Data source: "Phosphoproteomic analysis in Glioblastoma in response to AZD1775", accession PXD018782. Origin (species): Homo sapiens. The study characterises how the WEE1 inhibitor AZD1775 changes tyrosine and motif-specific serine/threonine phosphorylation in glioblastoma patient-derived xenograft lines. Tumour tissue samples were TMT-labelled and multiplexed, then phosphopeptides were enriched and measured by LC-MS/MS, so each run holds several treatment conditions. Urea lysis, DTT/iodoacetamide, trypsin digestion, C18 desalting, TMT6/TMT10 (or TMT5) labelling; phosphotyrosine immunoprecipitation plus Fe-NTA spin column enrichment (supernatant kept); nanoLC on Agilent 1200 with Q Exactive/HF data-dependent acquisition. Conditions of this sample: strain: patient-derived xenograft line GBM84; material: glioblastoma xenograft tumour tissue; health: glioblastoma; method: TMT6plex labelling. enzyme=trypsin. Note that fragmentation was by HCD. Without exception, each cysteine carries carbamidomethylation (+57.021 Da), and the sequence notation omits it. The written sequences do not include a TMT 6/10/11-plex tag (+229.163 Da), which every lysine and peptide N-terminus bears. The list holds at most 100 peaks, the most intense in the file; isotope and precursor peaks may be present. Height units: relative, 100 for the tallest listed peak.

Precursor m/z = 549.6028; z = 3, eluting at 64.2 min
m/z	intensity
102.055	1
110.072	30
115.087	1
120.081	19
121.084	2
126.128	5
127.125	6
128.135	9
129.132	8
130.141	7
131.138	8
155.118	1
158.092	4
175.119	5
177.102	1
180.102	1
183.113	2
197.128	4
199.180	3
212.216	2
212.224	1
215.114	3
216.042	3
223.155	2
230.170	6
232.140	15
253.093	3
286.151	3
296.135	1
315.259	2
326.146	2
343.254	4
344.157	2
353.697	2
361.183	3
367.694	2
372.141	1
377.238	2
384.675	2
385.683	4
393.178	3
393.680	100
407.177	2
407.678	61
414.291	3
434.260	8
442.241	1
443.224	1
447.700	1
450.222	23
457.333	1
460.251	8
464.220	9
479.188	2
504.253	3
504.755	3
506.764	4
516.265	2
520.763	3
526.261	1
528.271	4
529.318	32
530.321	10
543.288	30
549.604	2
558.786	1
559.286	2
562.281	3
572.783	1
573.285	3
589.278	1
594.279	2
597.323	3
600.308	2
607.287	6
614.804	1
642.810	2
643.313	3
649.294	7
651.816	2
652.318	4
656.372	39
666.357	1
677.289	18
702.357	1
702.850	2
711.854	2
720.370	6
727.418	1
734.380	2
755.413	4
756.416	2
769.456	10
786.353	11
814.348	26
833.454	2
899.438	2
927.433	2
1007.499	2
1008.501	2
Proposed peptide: FGY[+79.9663]HIIM[+15.9949]VEGR (99%)
Modifications: phosphorylation on Y3 and oxidation on M7 | Monoisotopic mass: 1645.7891 Da | Precursor error: -1.5 ppm | Share of listed intensity explained: 59% | Cleavages seen: 10 of 10 | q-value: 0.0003 | From protein: Peptidyl-prolyl cis-trans isomerase NIMA-interacting 4 (PIN4, Q9Y237) | Protein's organism: Homo sapiens | Neutral mass: 1645.787 Da
Fragment ions: 407.678 is b4^2, 656.372 is y6-64, 543.288 is y5-64, 110.072 is imm H, 814.348 is b4, 120.081 is imm F, 677.289 is b3, 232.140 is y2, 786.353 is a4, 769.456 is y7-64, 464.220 is b5^2, 128.135 is reporter ion, 129.132 is reporter ion, 460.251 is y4, 434.260 is b2, 131.138 is reporter ion, 130.141 is reporter ion, 649.294 is a3, 230.170 is cleaved tag, 720.370 is y6, 607.287 is y5, 127.125 is reporter ion, 175.119 is y1, 126.128 is reporter ion, 158.092 is y1-17, 528.271 is precursor-64^3, 361.183 is y3, 216.042 is imm Y(ph), 520.763 is b6^2, 215.114 is y2-17, 377.238 is b1, 833.454 is y7, 344.157 is y3-17, 549.604 is precursor^3, 594.279 is b7^2, 121.084 is imm F+i, 927.433 is b5, 899.438 is a5, 102.055 is imm E, 589.278 is y5-18, 702.357 is y6-18, 443.224 is y4-17, 442.241 is y4-18